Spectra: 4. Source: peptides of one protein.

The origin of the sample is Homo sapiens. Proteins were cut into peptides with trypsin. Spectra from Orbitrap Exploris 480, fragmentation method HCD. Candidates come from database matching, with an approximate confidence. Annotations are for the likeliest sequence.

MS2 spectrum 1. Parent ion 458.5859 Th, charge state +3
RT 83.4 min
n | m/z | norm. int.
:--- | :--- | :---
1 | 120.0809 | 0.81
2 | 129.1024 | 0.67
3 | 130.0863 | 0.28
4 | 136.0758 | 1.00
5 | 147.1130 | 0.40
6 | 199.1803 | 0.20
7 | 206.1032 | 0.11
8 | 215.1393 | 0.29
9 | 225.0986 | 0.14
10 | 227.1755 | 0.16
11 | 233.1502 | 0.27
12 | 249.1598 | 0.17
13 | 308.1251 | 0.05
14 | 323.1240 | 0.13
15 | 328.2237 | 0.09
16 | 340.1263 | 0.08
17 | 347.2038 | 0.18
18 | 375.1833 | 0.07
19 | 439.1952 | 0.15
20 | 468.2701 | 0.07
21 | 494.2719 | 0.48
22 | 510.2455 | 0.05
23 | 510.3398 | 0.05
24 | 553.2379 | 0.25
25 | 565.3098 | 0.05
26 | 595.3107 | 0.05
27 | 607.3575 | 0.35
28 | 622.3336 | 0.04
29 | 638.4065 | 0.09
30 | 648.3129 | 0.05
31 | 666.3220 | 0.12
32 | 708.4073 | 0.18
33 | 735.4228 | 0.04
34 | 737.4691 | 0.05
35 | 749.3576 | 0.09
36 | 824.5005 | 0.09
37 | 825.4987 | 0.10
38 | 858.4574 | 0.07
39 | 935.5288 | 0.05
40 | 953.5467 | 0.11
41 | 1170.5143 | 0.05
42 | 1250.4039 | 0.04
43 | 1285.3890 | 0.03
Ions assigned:
136.0758 imm. Y
129.1024 y1-H2O
147.1130 y1
130.0863 y1-NH3
953.5467 y8
824.5005 y7
638.4065 y5
468.2701 y8-H2O^2
510.3398 y4
308.1251 b3
737.4691 y6
935.5288 y8-H2O
Best match: SGYIESVQHILK, 0.99

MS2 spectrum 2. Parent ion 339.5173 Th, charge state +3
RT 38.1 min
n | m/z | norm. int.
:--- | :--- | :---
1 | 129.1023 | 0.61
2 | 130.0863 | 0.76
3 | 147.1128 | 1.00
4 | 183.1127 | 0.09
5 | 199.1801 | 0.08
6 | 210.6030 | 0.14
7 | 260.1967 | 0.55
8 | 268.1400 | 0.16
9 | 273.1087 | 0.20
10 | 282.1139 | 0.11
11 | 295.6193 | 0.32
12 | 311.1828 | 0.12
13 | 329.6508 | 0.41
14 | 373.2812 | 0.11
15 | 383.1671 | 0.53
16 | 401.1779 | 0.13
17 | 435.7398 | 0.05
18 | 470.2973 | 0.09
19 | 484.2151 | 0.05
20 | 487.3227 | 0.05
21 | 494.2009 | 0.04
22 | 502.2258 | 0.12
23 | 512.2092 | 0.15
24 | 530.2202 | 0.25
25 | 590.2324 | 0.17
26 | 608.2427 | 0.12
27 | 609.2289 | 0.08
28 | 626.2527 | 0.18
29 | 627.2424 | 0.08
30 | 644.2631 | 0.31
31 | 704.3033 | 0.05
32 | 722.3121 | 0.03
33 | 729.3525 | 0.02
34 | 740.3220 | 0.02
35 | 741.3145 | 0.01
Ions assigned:
147.1128 y1
130.0863 y1-NH3
129.1023 y1-H2O
260.1967 y2
383.1671 b3-H2O
644.2631 b5
530.2202 b4
626.2527 b5-H2O
268.1400 b2-H2O
512.2092 b4-H2O
401.1779 b3
502.2258 a4
373.2812 y3
470.2973 y4-NH3
627.2424 b5-NH3
435.7398 y7-NH3^2
487.3227 y4
740.3220 b6-NH3
Best match: ERDENLLK, 0.99

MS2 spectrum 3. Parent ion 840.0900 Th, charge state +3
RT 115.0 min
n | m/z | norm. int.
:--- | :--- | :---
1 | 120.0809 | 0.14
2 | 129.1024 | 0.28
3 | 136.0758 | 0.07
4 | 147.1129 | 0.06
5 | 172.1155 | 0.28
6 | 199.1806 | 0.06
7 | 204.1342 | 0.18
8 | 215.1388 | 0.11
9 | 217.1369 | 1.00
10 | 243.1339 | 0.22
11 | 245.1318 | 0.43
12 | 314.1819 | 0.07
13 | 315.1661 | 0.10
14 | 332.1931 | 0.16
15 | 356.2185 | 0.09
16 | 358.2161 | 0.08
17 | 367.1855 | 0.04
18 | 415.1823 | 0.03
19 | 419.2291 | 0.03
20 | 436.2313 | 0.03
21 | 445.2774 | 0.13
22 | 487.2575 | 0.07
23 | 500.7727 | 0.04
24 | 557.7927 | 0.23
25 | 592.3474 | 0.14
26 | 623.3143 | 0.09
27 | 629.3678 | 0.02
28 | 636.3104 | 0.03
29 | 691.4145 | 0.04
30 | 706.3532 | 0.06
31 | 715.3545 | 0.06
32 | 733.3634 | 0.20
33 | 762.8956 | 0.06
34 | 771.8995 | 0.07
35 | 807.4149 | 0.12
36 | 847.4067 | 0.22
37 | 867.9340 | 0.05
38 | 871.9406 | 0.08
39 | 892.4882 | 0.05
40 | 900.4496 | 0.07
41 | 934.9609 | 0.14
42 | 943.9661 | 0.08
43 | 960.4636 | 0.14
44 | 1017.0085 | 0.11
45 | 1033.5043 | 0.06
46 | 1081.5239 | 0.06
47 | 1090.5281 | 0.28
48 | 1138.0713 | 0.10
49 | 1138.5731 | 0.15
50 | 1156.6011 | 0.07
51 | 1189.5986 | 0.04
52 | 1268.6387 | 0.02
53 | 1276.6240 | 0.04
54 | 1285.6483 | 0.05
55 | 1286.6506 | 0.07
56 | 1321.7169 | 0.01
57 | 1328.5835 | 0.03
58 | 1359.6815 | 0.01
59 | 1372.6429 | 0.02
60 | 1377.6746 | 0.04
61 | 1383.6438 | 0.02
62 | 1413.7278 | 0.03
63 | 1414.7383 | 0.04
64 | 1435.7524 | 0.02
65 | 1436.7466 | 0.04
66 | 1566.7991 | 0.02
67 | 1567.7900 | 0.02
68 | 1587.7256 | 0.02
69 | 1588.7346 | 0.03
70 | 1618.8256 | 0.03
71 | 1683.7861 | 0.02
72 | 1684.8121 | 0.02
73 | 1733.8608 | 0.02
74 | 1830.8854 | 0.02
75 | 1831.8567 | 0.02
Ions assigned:
217.1369 a2
245.1318 b2
129.1024 y1-H2O
243.1339 internal LE
204.1342 y2
332.1931 y3
120.0809 imm. F
592.3474 y5
445.2774 y4
215.1388 internal LE-CO
315.1661 y3-NH3
356.2185 internal ILE
358.2161 b3
1156.6011 y10
771.8995 y13-H2O^2
314.1819 y3-H2O
1286.6506 y11 13C
136.0758 imm. Y
487.2575 b4
147.1129 y1
892.4882 y8
1285.6483 y11
691.4145 y6
1414.7383 y12 13C
1413.7278 y12
415.1823 internal LGED
Best match: MILELGEDGFKEYTSNVFLQGK, 0.99

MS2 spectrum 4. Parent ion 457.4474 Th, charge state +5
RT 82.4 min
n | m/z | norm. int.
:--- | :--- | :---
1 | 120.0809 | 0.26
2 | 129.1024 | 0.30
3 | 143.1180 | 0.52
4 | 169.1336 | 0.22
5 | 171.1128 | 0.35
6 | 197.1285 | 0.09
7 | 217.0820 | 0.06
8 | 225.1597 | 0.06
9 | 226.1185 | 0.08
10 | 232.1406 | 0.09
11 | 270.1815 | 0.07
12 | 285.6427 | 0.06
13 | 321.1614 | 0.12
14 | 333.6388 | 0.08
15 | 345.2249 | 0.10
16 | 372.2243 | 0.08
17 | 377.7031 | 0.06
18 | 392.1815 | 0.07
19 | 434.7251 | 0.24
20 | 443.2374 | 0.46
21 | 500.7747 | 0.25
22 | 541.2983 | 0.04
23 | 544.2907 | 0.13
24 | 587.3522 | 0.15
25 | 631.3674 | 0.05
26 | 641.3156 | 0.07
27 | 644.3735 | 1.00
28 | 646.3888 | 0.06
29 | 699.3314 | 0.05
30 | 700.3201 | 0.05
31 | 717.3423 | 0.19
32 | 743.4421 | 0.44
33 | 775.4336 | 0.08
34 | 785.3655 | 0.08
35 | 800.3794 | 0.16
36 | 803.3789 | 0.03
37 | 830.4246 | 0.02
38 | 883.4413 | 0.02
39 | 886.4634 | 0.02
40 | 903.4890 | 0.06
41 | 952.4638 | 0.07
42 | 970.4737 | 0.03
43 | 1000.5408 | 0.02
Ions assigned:
120.0809 imm. F
500.7747 y8^2
544.2907 y9^2
321.1614 b5^2
775.4336 y6
641.3156 b5
952.4638 b8-H2O
903.4890 y7
646.3888 y5
377.7031 b6^2
285.6427 b4^2
970.4737 b8
883.4413 b7
886.4634 y7-NH3
1000.5408 y8
Best match: RFHEALESILSPQETLKER, 0.99

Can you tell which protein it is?
Mitochondrial genome maintenance exonuclease 1 (MGME1, Q9BQP7).

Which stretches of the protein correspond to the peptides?
MILELGEDGFKEYTSNVFLQGK (156-177), RFHEALESILSPQETLKER (178-196), ERDENLLK (195-202), SGYIESVQHILK (203-214).

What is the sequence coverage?
They account for 59 of the protein's 344 residues (17%).